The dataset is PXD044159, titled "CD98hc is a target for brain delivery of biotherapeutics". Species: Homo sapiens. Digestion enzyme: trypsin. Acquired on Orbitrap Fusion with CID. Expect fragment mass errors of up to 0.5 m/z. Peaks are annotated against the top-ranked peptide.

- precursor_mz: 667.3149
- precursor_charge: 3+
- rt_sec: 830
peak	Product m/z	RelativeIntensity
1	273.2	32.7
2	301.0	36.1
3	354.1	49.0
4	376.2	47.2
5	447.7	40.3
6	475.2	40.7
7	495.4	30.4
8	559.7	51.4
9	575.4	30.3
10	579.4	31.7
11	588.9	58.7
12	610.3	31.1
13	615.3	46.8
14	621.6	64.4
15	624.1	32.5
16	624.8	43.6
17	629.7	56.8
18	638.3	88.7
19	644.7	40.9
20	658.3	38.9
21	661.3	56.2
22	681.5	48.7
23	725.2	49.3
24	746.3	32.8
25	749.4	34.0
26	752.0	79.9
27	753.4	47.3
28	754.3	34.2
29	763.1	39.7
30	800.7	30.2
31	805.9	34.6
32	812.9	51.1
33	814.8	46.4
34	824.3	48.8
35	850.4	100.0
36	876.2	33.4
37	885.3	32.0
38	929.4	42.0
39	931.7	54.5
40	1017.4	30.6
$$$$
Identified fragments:
- y1 +K[TMT6plex], 376.2
- y2 +V, 475.2
- y3 +Y, 638.3
- y4 +D, 753.4
- y5 +A, 824.3
- y11²⁺, 746.3
- y12²⁺ +H, 814.8
- y13²⁺ +A, 850.4
- y14²⁺ +Y, 931.7
- b2 +HY, 301.0
- b5 +AHT, 610.3
- b6 +D, 725.2
- b7 +C[Carbamidomethyl], 885.3
- b10²⁺ +PGH, 588.9
- b11²⁺ +A, 624.1
- b13²⁺ +DY, 763.1
- b14²⁺ +V, 812.9
- parent-H2O³⁺, 661.3
Ranking:
1. HYAHTDC[Carbamidomethyl]PGHADYVK[TMT6plex] [99%]
Modifications: carbamidomethylation on C7 and a TMT 6/10/11-plex tag on K15
Molecular formula: C85[13C]4H127N24[15N]O26S
Theoretical neutral mass: 1998.9209 Da
Precursor mass error: +1.0 ppm
Protein: Elongation factor Tu, mitochondrial (TUFM, P49411)
Species: Homo sapiens